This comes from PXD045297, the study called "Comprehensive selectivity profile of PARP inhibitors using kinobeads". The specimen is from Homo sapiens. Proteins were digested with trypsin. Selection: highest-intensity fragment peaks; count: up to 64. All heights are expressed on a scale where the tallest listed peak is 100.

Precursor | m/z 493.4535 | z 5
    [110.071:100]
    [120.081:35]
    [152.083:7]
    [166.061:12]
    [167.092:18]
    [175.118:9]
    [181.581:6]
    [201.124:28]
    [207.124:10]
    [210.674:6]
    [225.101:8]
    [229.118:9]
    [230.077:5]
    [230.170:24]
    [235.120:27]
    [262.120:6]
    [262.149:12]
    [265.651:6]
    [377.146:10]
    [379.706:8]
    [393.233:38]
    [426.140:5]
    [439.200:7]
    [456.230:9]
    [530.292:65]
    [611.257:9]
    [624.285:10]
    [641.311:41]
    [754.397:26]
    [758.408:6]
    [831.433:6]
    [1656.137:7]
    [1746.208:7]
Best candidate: [+229.1629]-YHIDLDPHFNDILGQH[+57.0215]SR
Confidence: 40%
Precursor neutral mass: 2462.231 Da
Peak assignments:
- 110.07: Imm-H
- 120.08: Imm-F
- 175.12: y1
- 201.12: internal ID-CO
- 207.12: internal PH-CO
- 229.12: internal ID
- 230.08: internal ND
- 230.17: intact tag
- 235.12: internal PH
- 262.12: internal FN
- 262.15: y2
- 265.65: b2 2+
- 377.15: internal FND
- 379.71: b4 2+
- 393.23: b1
- 439.20: y3-NH3
- 456.23: y3
- 530.29: b2
- 611.26: internal PHFND
- 624.29: y5-NH3
- 641.31: y5
- 754.40: y6
- 758.41: b4